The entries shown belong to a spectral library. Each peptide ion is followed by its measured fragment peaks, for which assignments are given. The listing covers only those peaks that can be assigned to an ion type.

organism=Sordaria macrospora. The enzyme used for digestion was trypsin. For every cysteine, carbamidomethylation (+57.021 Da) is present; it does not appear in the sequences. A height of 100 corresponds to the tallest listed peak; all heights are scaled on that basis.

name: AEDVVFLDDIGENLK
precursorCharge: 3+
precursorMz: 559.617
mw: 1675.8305
ms2:
  - mass_to_charge: 129.102
    i: 13
    label: "y1-H2O+"
  - mass_to_charge: 130.086
    i: 9
    label: "y1-NH3+"
  - mass_to_charge: 147.113
    i: 16
    label: "y1+"
  - mass_to_charge: 171.113
    i: 5
    label: "internal IG"
  - mass_to_charge: 173.092
    i: 28
    label: "a2+"
  - mass_to_charge: 187.071
    i: 10
    label: "internal GE"
  - mass_to_charge: 187.108
    i: 24
    label: "internal DV-CO"
  - mass_to_charge: 201.087
    i: 30
    label: "b2+"
  - mass_to_charge: 201.122
    i: 24
    label: "internal LD-CO"
  - mass_to_charge: 203.066
    i: 5
    label: "internal DD-CO"
  - mass_to_charge: 215.102
    i: 23
    label: "internal DV"
  - mass_to_charge: 219.149
    i: 12
    label: "internal VF-CO"
  - mass_to_charge: 229.118
    i: 20
    label: "internal LD"
  - mass_to_charge: 231.061
    i: 10
    label: "internal DD"
  - mass_to_charge: 233.165
    i: 26
    label: "internal FL-CO"
  - mass_to_charge: 245.076
    i: 5
    label: "internal ED"
  - mass_to_charge: 247.145
    i: 14
    label: "internal VF"
  - mass_to_charge: 260.196
    i: 20
    label: "y2+"
  - mass_to_charge: 261.160
    i: 17
    label: "internal FL"
  - mass_to_charge: 301.113
    i: 39
    label: "internal GEN"
  - mass_to_charge: 314.169
    i: 25
    label: "internal DVV"
  - mass_to_charge: 316.113
    i: 78
    label: "b3+"
  - mass_to_charge: 344.144
    i: 27
    label: "internal EDV"
  - mass_to_charge: 357.213
    i: 12
    label: "y3-NH3+"
  - mass_to_charge: 360.230
    i: 5
    label: "internal VFL"
  - mass_to_charge: 374.240
    i: 25
    label: "y3+"
  - mass_to_charge: 376.186
    i: 17
    label: "internal FLD"
  - mass_to_charge: 387.186
    i: 41
    label: "a4+"
  - mass_to_charge: 414.199
    i: 14
    label: "internal IGEN"
  - mass_to_charge: 415.180
    i: 69
    label: "b4+"
  - mass_to_charge: 443.215
    i: 6
    label: "y8-H2O++"
  - mass_to_charge: 461.240
    i: 5
    label: "internal DVVF"
  - mass_to_charge: 475.256
    i: 5
    label: "internal VFLD"
  - mass_to_charge: 486.256
    i: 21
    label: "y4-NH3+"
  - mass_to_charge: 491.213
    i: 20
    label: "internal FLDD"
  - mass_to_charge: 496.244
    i: 4
    label: "b5-H2O+"
  - mass_to_charge: 503.281
    i: 13
    label: "y4+"
  - mass_to_charge: 514.251
    i: 41
    label: "b5+"
  - mass_to_charge: 542.290
    i: 5
    label: "y5-H2O+"
  - mass_to_charge: 661.320
    i: 30
    label: "b6+"
  - mass_to_charge: 673.386
    i: 65
    label: "y6+"
  - mass_to_charge: 771.398
    i: 18
    label: "y7-NH3+"
  - mass_to_charge: 788.416
    i: 57
    label: "y7+"
  - mass_to_charge: 885.430
    i: 11
    label: "y8-H2O+"
  - mass_to_charge: 903.440
    i: 100
    label: "y8+"
  - mass_to_charge: 1016.514
    i: 16
    label: "y9+"
  - mass_to_charge: 1163.586
    i: 10
    label: "y10+"
Est. probability: 99%